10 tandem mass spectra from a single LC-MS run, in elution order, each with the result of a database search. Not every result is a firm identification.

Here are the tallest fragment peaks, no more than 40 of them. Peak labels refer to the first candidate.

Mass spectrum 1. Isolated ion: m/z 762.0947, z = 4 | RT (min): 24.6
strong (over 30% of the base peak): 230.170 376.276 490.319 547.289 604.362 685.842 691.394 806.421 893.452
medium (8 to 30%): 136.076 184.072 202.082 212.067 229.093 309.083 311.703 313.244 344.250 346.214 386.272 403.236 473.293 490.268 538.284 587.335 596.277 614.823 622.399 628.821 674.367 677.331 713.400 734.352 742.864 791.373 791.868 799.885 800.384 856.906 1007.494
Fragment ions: 376.276 -> y1 +K[TMT6plex], 490.319 -> y2 +N, 604.362 -> y3 +N, 691.394 -> y4 +S, 806.421 -> y5 +D, 893.452 -> y6 +S, 1007.494 -> y7 +N, 386.272 -> b1 +[TMT6plex]-R, 622.399 -> b3 +VH, 311.703 -> b3^2+, 596.277 -> b8^2+, 473.293 -> y2-17, 587.335 -> y3-17, 674.367 -> y4-17, 346.214 -> b4-98^2+, 403.236 -> b5-98^2+, 490.268 -> b7-98^2+, 547.289 -> b8-98^2+, 628.821 -> b9-98^2+, 685.842 -> b10-98^2+, 742.864 -> b11-98^2+, 799.885 -> b12-98^2+, 856.906 -> b13-98^2+, 184.072 -> int(NS-18), 202.082 -> int(NS), 229.093 -> int(NN), 136.076 -> Imm-Y, 230.170 -> cleaved tag, 800.384 -> b12-98^2+ iso1
Rank 1: [TMT6plex]-RVHS[Phospho]NSSNYNNNNNNNSDSNNK[TMT6plex], probable, 95%
Chemical formula: C111[13C]8H188N41[15N]2O49P | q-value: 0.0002

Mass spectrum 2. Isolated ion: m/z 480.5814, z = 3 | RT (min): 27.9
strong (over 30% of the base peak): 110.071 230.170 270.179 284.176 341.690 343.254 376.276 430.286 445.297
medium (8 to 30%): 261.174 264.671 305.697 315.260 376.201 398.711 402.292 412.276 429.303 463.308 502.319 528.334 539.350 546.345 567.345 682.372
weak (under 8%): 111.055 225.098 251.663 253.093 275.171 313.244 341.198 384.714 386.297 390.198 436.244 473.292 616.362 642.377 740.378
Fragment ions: 376.276 -> y1 +K[TMT6plex], 463.308 -> y2 +S, 343.254 -> b1 +[TMT6plex]-I, 430.286 -> b2 +S, 567.345 -> b3 +H, 284.176 -> b3^2+, 682.372 -> b4 +D, 341.690 -> b4^2+, 398.711 -> b5^2+ +N, 445.297 -> y2-18, 546.345 -> y3-98, 412.276 -> b2-18, 275.171 -> b3-18^2+, 390.198 -> b5-17^2+, 315.260 -> a1, 402.292 -> a2, 539.350 -> a3, 225.098 -> int(SH), 253.093 -> int(HD), 110.071 -> Imm-H, 230.170 -> cleaved tag
Rank 1: [TMT6plex]-ISHDNT[Phospho]SK[TMT6plex], likely, 65%; alternatively [TMT6plex]-ISHDNTS[Phospho]K[TMT6plex], unlikely, 35%

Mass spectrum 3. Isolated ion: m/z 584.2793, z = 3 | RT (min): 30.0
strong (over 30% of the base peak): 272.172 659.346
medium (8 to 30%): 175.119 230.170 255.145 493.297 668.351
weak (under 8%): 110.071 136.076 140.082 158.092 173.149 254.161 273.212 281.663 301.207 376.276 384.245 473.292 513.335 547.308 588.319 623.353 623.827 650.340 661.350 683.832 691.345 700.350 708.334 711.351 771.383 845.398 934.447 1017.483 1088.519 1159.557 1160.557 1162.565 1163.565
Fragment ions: 175.119 -> y1 +R, 272.172 -> y2 +P, 301.207 -> b1 +[TMT6plex]-A, 158.092 -> y1-17, 254.161 -> y2-18, 255.145 -> y2-17, 384.245 -> b2-64, 547.308 -> b3-64, 661.350 -> b4-64, 708.334 -> b4-17, 691.345 -> b8-98^2+, 273.212 -> a1, 473.292 -> int(DK[TMT6plex]), 588.319 -> int(DK[TMT6plex]D), 136.076 -> Imm-Y, 230.170 -> cleaved tag
Rank 1: [TMT6plex]-AM[Oxidation]YNS[Phospho]DK[TMT6plex]DPR, probable, 85%; alternatively [TMT6plex]-AM[Oxidation]Y[Phospho]NSDK[TMT6plex]DPR, unlikely, 5%
Chemical formula: C65[13C]8H118N17[15N]2O26PS | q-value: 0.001

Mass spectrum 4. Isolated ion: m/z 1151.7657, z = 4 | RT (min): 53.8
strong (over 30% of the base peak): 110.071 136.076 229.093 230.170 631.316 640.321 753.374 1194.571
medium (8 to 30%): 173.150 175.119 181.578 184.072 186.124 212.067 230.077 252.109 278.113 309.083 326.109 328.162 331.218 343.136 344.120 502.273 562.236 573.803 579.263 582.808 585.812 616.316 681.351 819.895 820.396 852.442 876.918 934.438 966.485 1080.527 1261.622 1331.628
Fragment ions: 175.119 -> y1 +R, 502.273 -> y4 +NNV, 616.316 -> y5 +N, 753.374 -> y6 +H, 852.442 -> y7 +V, 966.485 -> y8 +N, 1080.527 -> y9 +N, 1194.571 -> y10 +N, 1331.628 -> y11 +H, 331.218 -> b1 +[TMT6plex]-T, 573.803 -> b6-98^2+, 1261.622 -> b7-98, 631.316 -> b7-98^2+, 819.895 -> b10-98^2+, 876.918 -> b11-98^2+, 229.093 -> int(NN), 230.077 -> int(ND), 252.109 -> int(HN), 278.113 -> int(YN), 328.162 -> int(NNV), 343.136 -> int(NNN), 344.120 -> int(DNN), 110.071 -> Imm-H, 136.076 -> Imm-Y, 230.170 -> cleaved tag, 820.396 -> b10-98^2+ iso1
Rank 1: [TMT6plex]-TK[TMT6plex]C[Carbamidomethyl]S[Phospho]NDDVYDNNVYNNNVYDNNVHNNNVHNNNVR, likely, 80%; alternatively [TMT6plex]-T[Phospho]K[TMT6plex]C[Carbamidomethyl]SNDDVYDNNVYNNNVYDNNVHNNNVHNNNVR, unlikely, 10%

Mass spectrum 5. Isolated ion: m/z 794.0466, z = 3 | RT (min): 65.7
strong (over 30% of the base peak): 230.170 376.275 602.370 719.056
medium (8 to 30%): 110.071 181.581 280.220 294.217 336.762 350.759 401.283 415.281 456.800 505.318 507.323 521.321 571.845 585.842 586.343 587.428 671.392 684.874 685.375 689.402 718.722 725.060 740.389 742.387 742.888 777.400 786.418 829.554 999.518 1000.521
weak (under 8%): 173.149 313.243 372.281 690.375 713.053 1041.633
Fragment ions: 376.275 -> y1 +K[TMT6plex], 505.318 -> y2 +E, 602.370 -> y3 +P, 587.428 -> b1 +[TMT6plex]-K[TMT6plex], 294.217 -> b1^2+, 350.759 -> b2^2+ +L, 829.554 -> b3 +E, 415.281 -> b3^2+, 671.392 -> y4-98, 786.418 -> y5-98, 1041.633 -> b5-64, 230.170 -> cleaved tag
Rank 1: [TMT6plex]-K[TMT6plex]LEM[Oxidation]EEM[Oxidation]DDS[Phospho]PEK[TMT6plex], confident, 99%
Chemical formula: C88[13C]12H166N18[15N]3O38PS2 | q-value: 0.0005

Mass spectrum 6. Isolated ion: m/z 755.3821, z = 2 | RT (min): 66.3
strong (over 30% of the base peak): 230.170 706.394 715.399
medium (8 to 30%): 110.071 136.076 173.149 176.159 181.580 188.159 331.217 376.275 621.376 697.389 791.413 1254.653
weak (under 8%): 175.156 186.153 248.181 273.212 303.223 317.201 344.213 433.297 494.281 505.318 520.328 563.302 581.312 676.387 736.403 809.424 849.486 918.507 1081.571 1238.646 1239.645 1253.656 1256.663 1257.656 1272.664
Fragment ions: 376.275 -> y1 +K[TMT6plex], 433.297 -> y2 +G, 520.328 -> y3 +S, 621.376 -> y4 +T, 736.403 -> y5 +D, 849.486 -> y6 +L, 331.217 -> b1 +[TMT6plex]-T, 494.281 -> b2 +Y, 918.507 -> y7-98, 1081.571 -> y8-98, 563.302 -> b3-98, 676.387 -> b4-98, 791.413 -> b5-98, 303.223 -> a1, 706.394 -> precursor-98^2+, 136.076 -> Imm-Y, 230.170 -> cleaved tag
Rank 1: [TMT6plex]-TYS[Phospho]LDTSGK[TMT6plex], confident, 99%
Chemical formula: C57[13C]8H107N12[15N]2O24P

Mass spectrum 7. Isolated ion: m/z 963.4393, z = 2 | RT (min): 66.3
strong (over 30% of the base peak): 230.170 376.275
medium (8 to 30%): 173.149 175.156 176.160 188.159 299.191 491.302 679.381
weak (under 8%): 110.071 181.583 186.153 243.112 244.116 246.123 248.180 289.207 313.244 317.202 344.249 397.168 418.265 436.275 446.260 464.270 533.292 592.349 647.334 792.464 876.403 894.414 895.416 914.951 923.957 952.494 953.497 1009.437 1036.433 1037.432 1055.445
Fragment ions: 376.275 -> y1 +K[TMT6plex], 491.302 -> y2 +D, 592.349 -> y3 +T, 679.381 -> y4 +S, 792.464 -> y5 +I, 952.494 -> y6 +C[Carbamidomethyl], 317.202 -> b1 +[TMT6plex]-S, 464.270 -> b2 +F, 446.260 -> b2-18, 533.292 -> b3-98, 647.334 -> b4-98, 876.403 -> b6-98, 1036.433 -> b7-98, 289.207 -> a1, 436.275 -> a2, 230.170 -> cleaved tag, 953.497 -> y6 iso1
Rank 1: [TMT6plex]-SFS[Phospho]NNDC[Carbamidomethyl]ISTDK[TMT6plex], possible, 55%; alternatively [TMT6plex]-S[Phospho]FSNNDC[Carbamidomethyl]ISTDK[TMT6plex], possible, 45%

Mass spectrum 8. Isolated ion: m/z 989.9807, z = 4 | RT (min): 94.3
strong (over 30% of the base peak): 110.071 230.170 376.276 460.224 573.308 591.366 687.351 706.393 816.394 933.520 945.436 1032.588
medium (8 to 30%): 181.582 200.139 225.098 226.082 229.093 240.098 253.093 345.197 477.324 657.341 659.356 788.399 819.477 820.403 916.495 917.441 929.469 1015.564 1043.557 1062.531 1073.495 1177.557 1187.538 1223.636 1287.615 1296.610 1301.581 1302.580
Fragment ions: 376.276 -> y1 +K[TMT6plex], 477.324 -> y2 +T, 591.366 -> y3 +N, 706.393 -> y4 +D, 819.477 -> y5 +L, 933.520 -> y6 +N, 1032.588 -> y7 +V, 345.197 -> b1 +[TMT6plex]-D, 460.224 -> b2 +D, 573.308 -> b3 +I, 687.351 -> b4 +N, 816.394 -> b5 +E, 945.436 -> b6 +E, 1073.495 -> b7 +Q, 1187.538 -> b8 +N, 1301.581 -> b9 +N, 916.495 -> y6-17, 1015.564 -> y7-17, 659.356 -> a4, 788.399 -> a5, 917.441 -> a6, 225.098 -> int(DH-28), 229.093 -> int(NN), 253.093 -> int(DH), 110.071 -> Imm-H, 230.170 -> cleaved tag, 1302.580 -> b9 iso1
Rank 1: [TMT6plex]-DDINEEQNNIDEIYK[TMT6plex]S[Phospho]DDHVVNLDNTK[TMT6plex], probable, 90%; alternatively [TMT6plex]-DDINEEQNNIDEIY[Phospho]K[TMT6plex]SDDHVVNLDNTK[TMT6plex], unlikely, 10%
Chemical formula: C156[13C]12H266N40[15N]3O64P

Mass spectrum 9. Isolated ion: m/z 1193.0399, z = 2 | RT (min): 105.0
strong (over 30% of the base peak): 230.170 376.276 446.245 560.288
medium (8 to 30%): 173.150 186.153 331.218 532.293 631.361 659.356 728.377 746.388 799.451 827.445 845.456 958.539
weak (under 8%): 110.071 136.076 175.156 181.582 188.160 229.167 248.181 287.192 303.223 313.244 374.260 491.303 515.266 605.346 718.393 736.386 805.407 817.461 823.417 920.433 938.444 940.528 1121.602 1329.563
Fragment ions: 376.276 -> y1 +K[TMT6plex], 491.303 -> y2 +D, 605.346 -> y3 +N, 736.386 -> y4 +M, 331.218 -> b1 +[TMT6plex]-T, 446.245 -> b2 +D, 560.288 -> b3 +N, 659.356 -> b4 +V, 746.388 -> b5 +S, 845.456 -> b6 +V, 958.539 -> b7 +I, 1121.602 -> b8 +Y, 805.407 -> y5-98, 920.433 -> y6-98, 1329.563 -> y9-98, 728.377 -> b5-18, 827.445 -> b6-18, 940.528 -> b7-18, 303.223 -> a1, 532.293 -> a3, 631.361 -> a4, 718.393 -> a5, 817.461 -> a6, 136.076 -> Imm-Y, 230.170 -> cleaved tag
Rank 1: [TMT6plex]-TDNVSVIYMDDS[Phospho]MNDK[TMT6plex], probable, 90%; alternatively [TMT6plex]-TDNVSVIY[Phospho]MDDSMNDK[TMT6plex], unlikely, 10%
Chemical formula: C91[13C]8H160N21[15N]2O38PS2

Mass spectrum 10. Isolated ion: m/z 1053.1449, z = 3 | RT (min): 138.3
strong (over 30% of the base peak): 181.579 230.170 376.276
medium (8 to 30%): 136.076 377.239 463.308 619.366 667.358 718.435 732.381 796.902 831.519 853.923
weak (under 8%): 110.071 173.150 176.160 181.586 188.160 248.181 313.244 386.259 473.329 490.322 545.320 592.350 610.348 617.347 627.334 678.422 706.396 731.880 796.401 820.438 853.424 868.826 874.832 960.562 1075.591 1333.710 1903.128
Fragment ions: 545.320 -> b5^2+, 1333.710 -> b7 +ED, 667.358 -> b7^2+, 731.880 -> b8^2+ +E, 796.401 -> b9^2+ +E, 853.424 -> b10^2+ +N, 617.347 -> y4-98, 230.170 -> cleaved tag, 732.381 -> b8^2+ iso1, 796.902 -> b9^2+ iso1, 853.923 -> b10^2+ iso1
Rank 1: [TMT6plex]-MK[TMT6plex]ELEEDEENLNDDS[Phospho]LK[TMT6plex]GDS[Phospho], probable, 90%
Chemical formula: C116[13C]12H210N27[15N]3O55P2S | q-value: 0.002

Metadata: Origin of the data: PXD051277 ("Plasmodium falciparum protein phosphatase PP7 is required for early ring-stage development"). The sample is from Plasmodium falciparum 3D7. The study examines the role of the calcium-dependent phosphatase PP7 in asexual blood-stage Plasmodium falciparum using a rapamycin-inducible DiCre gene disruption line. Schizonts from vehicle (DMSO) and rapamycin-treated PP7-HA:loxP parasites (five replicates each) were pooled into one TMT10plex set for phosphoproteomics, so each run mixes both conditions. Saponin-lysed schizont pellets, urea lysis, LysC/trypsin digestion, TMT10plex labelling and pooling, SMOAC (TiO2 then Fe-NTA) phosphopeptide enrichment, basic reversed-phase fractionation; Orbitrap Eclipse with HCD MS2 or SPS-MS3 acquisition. Sample details: strain: 3D7 DiCre PP7-HA:loxP; material: schizonts (saponin-lysed parasite pellet); medium: RPMI 1640 with Albumax II in human erythrocytes; extract: SMOAC phosphopeptide enrichment, basic reversed-phase fractionation; tmt channels: vehicle (DMSO) vs rapamycin-induced PP7 disruption, 5 each; fraction: fraction 4. Enzyme: trypsin. Spectra from Orbitrap Eclipse, fragmentation method HCD.